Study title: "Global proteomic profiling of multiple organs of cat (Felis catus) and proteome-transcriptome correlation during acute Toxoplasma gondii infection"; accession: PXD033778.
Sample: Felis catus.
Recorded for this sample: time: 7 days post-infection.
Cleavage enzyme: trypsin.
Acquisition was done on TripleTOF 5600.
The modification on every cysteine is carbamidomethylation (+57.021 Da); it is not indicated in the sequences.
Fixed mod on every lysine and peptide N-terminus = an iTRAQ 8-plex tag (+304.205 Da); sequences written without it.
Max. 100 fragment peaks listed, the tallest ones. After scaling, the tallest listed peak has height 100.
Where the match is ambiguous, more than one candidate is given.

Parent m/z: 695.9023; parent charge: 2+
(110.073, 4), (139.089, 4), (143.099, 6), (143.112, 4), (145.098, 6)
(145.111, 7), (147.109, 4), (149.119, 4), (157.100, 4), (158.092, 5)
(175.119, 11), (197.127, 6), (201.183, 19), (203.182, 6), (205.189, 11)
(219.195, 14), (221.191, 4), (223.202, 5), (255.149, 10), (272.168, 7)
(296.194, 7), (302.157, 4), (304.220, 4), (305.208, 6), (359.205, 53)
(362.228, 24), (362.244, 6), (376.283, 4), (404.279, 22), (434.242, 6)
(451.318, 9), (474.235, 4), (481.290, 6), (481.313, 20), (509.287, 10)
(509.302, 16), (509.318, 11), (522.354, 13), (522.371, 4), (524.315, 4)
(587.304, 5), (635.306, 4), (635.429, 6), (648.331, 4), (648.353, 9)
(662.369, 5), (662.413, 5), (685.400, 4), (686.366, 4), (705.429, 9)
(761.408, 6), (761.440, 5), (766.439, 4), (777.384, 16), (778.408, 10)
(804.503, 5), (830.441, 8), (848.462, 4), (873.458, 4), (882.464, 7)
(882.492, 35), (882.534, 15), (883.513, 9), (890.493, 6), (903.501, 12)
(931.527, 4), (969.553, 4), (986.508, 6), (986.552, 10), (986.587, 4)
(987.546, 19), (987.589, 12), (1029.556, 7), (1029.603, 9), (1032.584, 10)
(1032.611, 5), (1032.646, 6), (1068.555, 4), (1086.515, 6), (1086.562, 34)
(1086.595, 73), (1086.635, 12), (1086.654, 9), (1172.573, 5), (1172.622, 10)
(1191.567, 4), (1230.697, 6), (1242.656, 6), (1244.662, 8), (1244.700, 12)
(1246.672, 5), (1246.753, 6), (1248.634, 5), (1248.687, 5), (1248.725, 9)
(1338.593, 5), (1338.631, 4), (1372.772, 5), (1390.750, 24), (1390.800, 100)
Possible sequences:
1) GFPVVLDSPR - high
Calculated mass: 1389.7923 Da | Precursor error: -1.6 ppm | Cleavages seen: 8 of 9 | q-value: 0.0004 | Protein's organism: Felis catus | Precursor neutral mass: 1389.790 Da
Explained peaks:
y(1) +R	175.119
y(2) +P	272.168
y(3) +S	359.205
y(4) +D	474.235
y(5) +L	587.304
y(8) +PVV	882.492
y(9) +F	1029.556
b(1) +G	362.228
b(2) +F	509.302
b(4) +PV	705.429
b(5) +V	804.503
b(7) +LD	1032.611
y(1)-NH3	158.092
y(2)-NH3	255.149
a(2)	481.313
precursor	1390.800
int. PVV	296.194